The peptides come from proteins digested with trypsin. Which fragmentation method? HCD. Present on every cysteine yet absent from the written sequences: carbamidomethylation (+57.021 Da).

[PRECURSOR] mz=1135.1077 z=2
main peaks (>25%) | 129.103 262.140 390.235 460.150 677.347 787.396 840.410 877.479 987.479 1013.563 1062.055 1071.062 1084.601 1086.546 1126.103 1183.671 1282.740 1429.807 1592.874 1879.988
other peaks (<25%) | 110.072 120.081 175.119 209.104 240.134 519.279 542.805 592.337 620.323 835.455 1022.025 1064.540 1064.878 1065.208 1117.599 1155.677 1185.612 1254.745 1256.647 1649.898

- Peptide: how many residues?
  20 residues.

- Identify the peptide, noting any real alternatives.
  {"IISSDRDLLAVVFYGTEKDK": "99%"}

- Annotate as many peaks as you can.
  120.081: imm. F
129.103: y1-H2O
262.140: y2
390.235: y3
519.279: y4
542.805: b10++
592.337: b11++
620.323: y5
677.347: y6
787.396: b7
840.410: y7
877.479: y15++
987.479: y8
1013.563: b9
1022.025: y18++
1062.055: b19++
1084.601: b10
1086.546: y9
1126.103: p-H2O++
1155.677: a11
1183.671: b11
1185.612: y10
1254.745: a12
1256.647: y11
1282.740: b12
1429.807: b13
1592.874: b14
1649.898: b15
1879.988: b17

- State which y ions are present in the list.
  y2, y3, y4, y5, y6, y7, y8, y9, y10, y11, y15 and y18.

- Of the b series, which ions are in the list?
  b7, b9, b10, b11, b12, b13, b14, b15, b17 and b19.

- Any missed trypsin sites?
  The missed-cleavage count is 2, with no cut after R6 and K18.

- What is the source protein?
  X-ray repair cross-complementing protein 6 (XRCC6, P12956), residues 75 to 94.